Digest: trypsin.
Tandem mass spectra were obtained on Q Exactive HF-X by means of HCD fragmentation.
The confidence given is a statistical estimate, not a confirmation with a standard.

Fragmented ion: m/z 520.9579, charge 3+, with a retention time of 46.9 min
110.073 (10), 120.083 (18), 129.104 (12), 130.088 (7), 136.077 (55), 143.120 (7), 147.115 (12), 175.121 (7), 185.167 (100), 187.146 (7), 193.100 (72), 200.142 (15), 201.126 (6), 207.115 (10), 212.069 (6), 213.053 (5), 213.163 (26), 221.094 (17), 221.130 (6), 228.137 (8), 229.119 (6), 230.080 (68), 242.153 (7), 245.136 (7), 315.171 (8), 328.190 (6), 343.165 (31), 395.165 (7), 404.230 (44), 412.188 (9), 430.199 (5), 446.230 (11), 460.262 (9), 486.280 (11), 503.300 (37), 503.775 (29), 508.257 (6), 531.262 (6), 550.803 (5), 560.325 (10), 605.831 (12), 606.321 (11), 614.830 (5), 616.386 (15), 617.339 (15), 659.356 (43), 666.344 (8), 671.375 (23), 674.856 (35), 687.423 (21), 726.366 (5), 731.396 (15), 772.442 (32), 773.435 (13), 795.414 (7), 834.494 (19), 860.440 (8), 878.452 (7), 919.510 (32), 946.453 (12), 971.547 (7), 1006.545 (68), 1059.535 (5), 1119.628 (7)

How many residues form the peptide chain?
Peptide length = 14 residues.

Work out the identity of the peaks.
- 147.12: y1 +K
- 446.23: y4 +PSD
- 659.36: y6 +GR
- 772.44: y7 +I
- 919.51: y8 +F
- 460.26: y8++
- 1006.55: y9 +S
- 503.78: y9++
- 1119.63: y10 +I
- 617.34: y11++ +N
- 674.86: y12++ +D
- 731.40: y13++ +L
- 213.16: b2 +VL
- 328.19: b3 +D
- 129.10: y1-H2O
- 130.09: y1-NH3
- 666.34: y12-NH3++
- 185.17: a2
- 200.14: int(NI-CO)
- 201.13: int(IS)
- 228.14: int(NI)
- 229.12: int(LD)
- 230.08: int(DN)
- 315.17: int(NIS)
- 343.17: int(LDN)
- 430.20: int(DNIS)
- 120.08: imm F

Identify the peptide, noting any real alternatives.
VLDNISFIGRPSDK (almost certain, 99%)
Likely interfering peptide: GYLQEHFAIVGTAR, 3+, precursor 521.28. Ions: y1 175.12, b2 221.09, y4 404.23, y5 503.30, y6 616.39, y7 687.42, y8 834.49, b8 946.45, b9 1059.54